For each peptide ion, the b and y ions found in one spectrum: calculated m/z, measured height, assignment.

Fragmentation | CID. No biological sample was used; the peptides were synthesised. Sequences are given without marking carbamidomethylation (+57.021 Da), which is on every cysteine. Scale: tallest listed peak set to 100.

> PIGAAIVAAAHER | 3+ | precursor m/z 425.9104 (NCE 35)
175.12 | 2 y1; 211.14 | 5 b2; 221.11 | 2 y3 2+; 256.63 | 2 y4 2+; 268.17 | 1 b3; 292.15 | 4 y5 2+; 304.16 | 3 y2; 327.67 | 9 y6 2+; 339.20 | 1 b4; 377.20 | 6 y7 2+
410.24 | 2 b5; 441.22 | 8 y3; 504.78 | 2 y10 2+; 512.26 | 11 y4; 523.32 | 9 b6; 533.29 | 100 y11 2+; 551.31 | 1 b12 2+; 583.29 | 11 y5; 589.84 | 14 y12 2+; 622.39 | 5 b7
654.33 | 13 y6; 693.43 | 3 b8; 753.40 | 7 y7; 764.47 | 1 b9; 835.50 | 1 b10; 866.48 | 1 y8; 937.52 | 1 y9; 1008.56 | 1 y10; 1065.58 | 1 y11

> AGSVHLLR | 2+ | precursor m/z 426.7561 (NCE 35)
129.07 | 1 b2; 175.12 | 11 y1; 216.10 | 8 b3; 226.62 | 1 b5 2+; 269.68 | 56 y4 2+; 288.20 | 22 y2; 315.17 | 2 b4; 319.21 | 24 y5 2+; 339.70 | 1 b7 2+; 362.73 | 44 y6 2+
391.24 | 48 y7 2+; 401.29 | 45 y3; 452.23 | 13 b5; 538.35 | 100 y4; 565.31 | 11 b6; 637.41 | 12 y5; 678.39 | 9 b7; 724.45 | 7 y6; 781.47 | 2 y7

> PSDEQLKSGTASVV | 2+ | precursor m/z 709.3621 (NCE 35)
217.15 | 2 y2; 300.12 | 13 b3; 304.19 | 2 y3; 375.22 | 1 y4; 429.16 | 20 b4; 431.26 | 1 y9 2+; 443.22 | 1 b8 2+; 471.73 | 1 b9 2+; 476.27 | 1 y5; 495.28 | 1 y10 2+
522.25 | 3 b10 2+; 533.29 | 5 y6; 557.22 | 32 b5; 601.29 | 21 b12 2+; 617.32 | 2 y12 2+; 620.33 | 18 y7; 650.82 | 49 b13 2+; 660.84 | 1 y13 2+; 670.30 | 100 b6; 748.42 | 43 y8
798.40 | 45 b7; 861.50 | 23 y9; 885.43 | 11 b8; 942.45 | 5 b9; 989.56 | 12 y10; 1043.50 | 11 b10; 1114.54 | 21 b11; 1118.61 | 8 y11; 1201.57 | 14 b12; 1233.63 | 8 y12
1300.64 | 2 b13; 1320.66 | 3 y13

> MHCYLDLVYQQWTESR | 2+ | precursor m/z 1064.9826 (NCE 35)
391.19 | 2 y3; 429.14 | 8 b3; 492.24 | 8 y4; 549.25 | 1 y8 2+; 592.20 | 5 b4; 598.27 | 1 b9 2+; 655.33 | 1 y10 2+; 662.30 | 1 b10 2+; 678.32 | 17 y5; 705.28 | 13 b5
726.33 | 1 b11 2+; 769.39 | 1 y12 2+; 806.38 | 21 y6; 819.37 | 1 b12 2+; 820.31 | 23 b6; 850.92 | 1 y13 2+; 869.89 | 1 b13 2+; 933.40 | 34 b7; 934.41 | 40 b14 2+; 934.44 | 40 y7
999.46 | 14 y15 2+; 1032.46 | 76 b8; 1097.50 | 100 y8; 1195.53 | 21 b9; 1196.57 | 51 y9; 1309.65 | 32 y10; 1323.59 | 14 b10; 1424.68 | 33 y11; 1451.64 | 11 b11; 1537.76 | 14 y12
1637.72 | 8 b12; 1700.83 | 12 y13; 1738.77 | 2 b13; 1860.86 | 19 y14; 1867.81 | 4 b14; 1954.85 | 1 b15; 1997.92 | 1 y15

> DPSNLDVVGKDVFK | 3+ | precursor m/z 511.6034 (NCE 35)
147.11 | 1 y1; 197.13 | 1 y3 2+; 213.09 | 11 b2; 294.18 | 2 y2; 300.12 | 4 b3; 347.20 | 3 y6 2+; 393.25 | 5 y3; 396.73 | 8 y7 2+; 414.16 | 3 b4; 446.27 | 19 y8 2+
503.78 | 15 y9 2+; 560.32 | 19 y10 2+; 570.78 | 5 b11 2+; 617.35 | 22 y11 2+; 620.31 | 5 b12 2+; 636.37 | 2 y5; 642.27 | 6 b6; 660.86 | 100 y12 2+; 693.39 | 8 y6; 693.85 | 8 b13 2+
709.39 | 8 y13 2+; 741.34 | 3 b7; 792.46 | 1 y7; 840.41 | 1 b8; 891.53 | 2 y8; 897.43 | 1 b9; 1006.56 | 1 y9; 1239.62 | 1 b12

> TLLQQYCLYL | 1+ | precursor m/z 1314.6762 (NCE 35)
408.25 | 1 y3; 456.28 | 1 b4; 568.28 | 1 y4; 584.34 | 3 b5; 731.34 | 2 y5; 747.40 | 10 b6; 859.40 | 6 y6; 907.43 | 14 b7; 987.46 | 4 y7; 1020.52 | 42 b8
1100.54 | 5 y8; 1183.58 | 100 b9; 1213.63 | 1 y9

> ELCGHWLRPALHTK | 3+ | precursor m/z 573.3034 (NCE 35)
193.11 | 1 y3 2+; 243.13 | 2 b2; 248.16 | 2 y2; 285.17 | 1 y5 2+; 299.13 | 1 b5 2+; 333.70 | 1 y6 2+; 385.22 | 5 y3; 392.17 | 1 b6 2+; 403.16 | 2 b3; 411.75 | 2 y7 2+
460.19 | 2 b4; 468.29 | 5 y8 2+; 498.30 | 3 y4; 526.76 | 2 b8 2+; 561.33 | 100 y9 2+; 569.34 | 1 y5; 575.28 | 1 b9 2+; 597.24 | 1 b5; 629.86 | 2 y10 2+; 658.37 | 23 y11 2+
666.39 | 5 y6; 667.35 | 4 b11 2+; 735.87 | 6 b12 2+; 738.39 | 38 y12 2+; 783.32 | 1 b6; 786.40 | 11 b13 2+; 822.49 | 1 y7; 896.41 | 1 b7; 935.58 | 1 y8; 1121.66 | 1 y9
1220.60 | 1 b10; 1315.74 | 1 y11; 1333.68 | 1 b11

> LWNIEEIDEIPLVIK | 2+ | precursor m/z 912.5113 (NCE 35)
260.20 | 2 y2; 300.17 | 6 b2; 359.27 | 7 y3; 414.21 | 13 b3; 472.35 | 3 y4; 520.32 | 1 y9 2+; 527.30 | 9 b4; 569.40 | 100 y5; 649.37 | 1 y11 2+; 656.34 | 10 b5
682.49 | 26 y6; 705.91 | 1 y12 2+; 762.93 | 5 y13 2+; 785.38 | 16 b6; 811.53 | 16 y7; 855.97 | 3 y14 2+; 898.47 | 20 b7; 926.56 | 46 y8; 1013.49 | 9 b8; 1039.64 | 32 y9
1142.54 | 22 b9; 1168.68 | 30 y10; 1255.62 | 64 b10; 1297.72 | 48 y11; 1352.67 | 1 b11; 1410.81 | 9 y12; 1465.76 | 7 b12; 1524.85 | 13 y13; 1564.83 | 16 b13; 1677.91 | 8 b14
1710.93 | 1 y14

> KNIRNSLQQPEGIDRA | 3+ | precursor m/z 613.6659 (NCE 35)
181.10 | 1 y3 2+; 243.15 | 1 b2; 246.16 | 5 y2; 266.15 | 1 y5 2+; 313.69 | 1 b5 2+; 356.23 | 3 b3; 357.21 | 1 b6 2+; 361.18 | 6 y3; 379.20 | 23 y7 2+; 413.75 | 8 b7 2+
443.22 | 2 y8 2+; 474.27 | 3 y4; 477.78 | 15 b8 2+; 507.25 | 3 y9 2+; 512.33 | 4 b4; 531.29 | 20 y5; 541.81 | 46 b9 2+; 590.33 | 15 b10 2+; 607.31 | 6 y11 2+; 626.37 | 2 b5
654.85 | 13 b11 2+; 660.33 | 9 y6; 664.33 | 1 y12 2+; 683.37 | 3 b12 2+; 713.41 | 3 b6; 742.38 | 4 y13 2+; 757.38 | 100 y7; 797.42 | 9 b14 2+; 798.93 | 5 y14 2+; 826.49 | 12 b7
855.95 | 62 y15 2+; 875.47 | 2 b15 2+; 885.44 | 11 y8; 954.55 | 12 b8; 1013.50 | 3 y9; 1082.61 | 11 b9; 1126.59 | 1 y10; 1213.62 | 1 y11

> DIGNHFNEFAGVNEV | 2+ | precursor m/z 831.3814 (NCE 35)
247.13 | 1 y2; 286.14 | 1 b3; 361.17 | 14 y3; 400.18 | 6 b4; 460.24 | 2 y4; 464.20 | 1 b8 2+; 517.26 | 9 y5; 537.24 | 1 b5; 537.74 | 1 b9 2+; 573.25 | 1 b10 2+
588.30 | 13 y6; 601.76 | 4 b11 2+; 651.30 | 13 b12 2+; 684.31 | 3 b6; 688.82 | 1 y12 2+; 708.32 | 13 b13 2+; 717.33 | 11 y13 2+; 735.37 | 11 y7; 772.84 | 100 b14 2+; 773.87 | 28 y14 2+
798.35 | 6 b7; 864.41 | 3 y8; 927.40 | 16 b8; 978.45 | 1 y9; 1074.46 | 24 b9; 1125.52 | 1 y10; 1145.50 | 36 b10; 1202.52 | 7 b11; 1262.58 | 1 y11; 1301.59 | 45 b12
1376.62 | 1 y12; 1415.63 | 5 b13; 1433.64 | 1 y13; 1544.68 | 1 b14

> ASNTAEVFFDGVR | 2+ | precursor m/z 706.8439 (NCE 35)
273.12 | 2 b3; 274.19 | 3 y2; 331.21 | 16 y3; 370.69 | 1 y6 2+; 374.17 | 8 b4; 420.22 | 1 y7 2+; 445.20 | 14 b5; 446.24 | 23 y4; 574.25 | 14 b6; 593.30 | 47 y5
627.81 | 6 y11 2+; 671.33 | 2 y12 2+; 673.32 | 26 b7; 740.37 | 100 y6; 820.38 | 16 b8; 839.44 | 54 y7; 967.45 | 11 b9; 968.48 | 84 y8; 1039.52 | 33 y9; 1082.48 | 9 b10
1139.50 | 3 b11; 1140.57 | 8 y10; 1238.57 | 13 b12; 1254.61 | 1 y11

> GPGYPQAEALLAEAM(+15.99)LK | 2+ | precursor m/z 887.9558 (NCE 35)
260.20 | 1 y2; 375.17 | 13 b4; 407.23 | 3 y3; 472.22 | 3 b5; 478.27 | 9 y4; 488.28 | 1 y9 2+; 552.80 | 1 y10 2+; 588.32 | 1 y11 2+; 600.28 | 4 b6; 607.31 | 10 y5
652.35 | 1 y12 2+; 671.31 | 5 b7; 678.35 | 23 y6; 700.88 | 65 y13 2+; 782.41 | 10 y14 2+; 791.43 | 18 y7; 800.36 | 6 b8; 859.45 | 5 y16 2+; 871.39 | 5 b9; 904.52 | 11 y8
975.55 | 18 y9; 984.48 | 7 b10; 1097.56 | 10 b11; 1104.60 | 15 y10; 1168.60 | 6 b12; 1175.63 | 17 y11; 1297.64 | 5 b13; 1303.69 | 4 y12; 1368.68 | 2 b14; 1400.75 | 100 y13
1515.71 | 2 b15; 1563.81 | 1 y14; 1620.83 | 2 y15; 1628.80 | 2 b16

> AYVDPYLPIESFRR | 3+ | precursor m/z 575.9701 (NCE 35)
166.11 | 1 y2 2+; 175.12 | 1 y1; 235.11 | 18 b2; 283.16 | 1 y4 2+; 331.22 | 1 y2; 334.18 | 7 b3; 404.23 | 1 y6 2+; 449.20 | 8 b4; 452.75 | 1 y7 2+; 478.29 | 1 y3
509.30 | 1 y8 2+; 546.26 | 1 b5; 565.32 | 1 y4; 590.83 | 2 y9 2+; 639.35 | 45 y10 2+; 694.36 | 1 y5; 696.87 | 97 y11 2+; 709.32 | 1 b6; 746.40 | 100 y12 2+; 776.40 | 1 b13 2+
807.45 | 1 y6; 822.40 | 1 b7; 827.93 | 2 y13 2+; 904.50 | 1 y7; 919.46 | 1 b8; 1017.58 | 1 y8; 1032.54 | 1 b9; 1161.58 | 1 b10